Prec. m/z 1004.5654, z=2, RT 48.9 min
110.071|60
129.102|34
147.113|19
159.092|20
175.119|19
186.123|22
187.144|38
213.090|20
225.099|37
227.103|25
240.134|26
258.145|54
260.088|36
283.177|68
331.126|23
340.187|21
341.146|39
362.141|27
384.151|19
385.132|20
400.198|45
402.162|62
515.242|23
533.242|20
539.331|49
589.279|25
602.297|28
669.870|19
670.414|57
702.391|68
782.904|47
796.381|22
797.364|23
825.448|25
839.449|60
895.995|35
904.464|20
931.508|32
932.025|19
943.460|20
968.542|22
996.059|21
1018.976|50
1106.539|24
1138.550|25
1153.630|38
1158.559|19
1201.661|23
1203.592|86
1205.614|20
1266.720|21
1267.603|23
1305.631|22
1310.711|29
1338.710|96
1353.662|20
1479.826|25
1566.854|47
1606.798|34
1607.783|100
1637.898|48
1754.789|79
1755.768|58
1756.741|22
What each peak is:
imm(H)	110.07
y1	175.12
y15-H2O++	825.45
y8	968.54
precursor-NH3++	996.06
b15	1637.90
Candidate: VLQLSDTAIVPISYHVPR (uncertain); or AGALEPLPGGPARLGGPGPAPR (outside chance)
More than one sequence is compatible with the scan.
Neutral mass: 2007.116 Da
Looks chimeric with: SGDAAIVDM[+15.9949]VPGKPMC[+57.0215]VESFSDYPPLGR (3+), giving b3 260.09, b4 331.13, b5 402.16, b6 515.24, y5 539.33, y6 702.39, y10 1138.55, y11 1267.60, y15 1754.79

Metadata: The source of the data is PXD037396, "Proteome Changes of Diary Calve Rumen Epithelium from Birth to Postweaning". The sample was prepared from Bos taurus. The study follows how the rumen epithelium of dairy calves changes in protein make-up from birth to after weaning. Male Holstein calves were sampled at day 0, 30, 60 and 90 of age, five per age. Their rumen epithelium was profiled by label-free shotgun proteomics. The peptides result from digestion with trypsin. Spectra were recorded on Q Exactive HF using HCD fragmentation.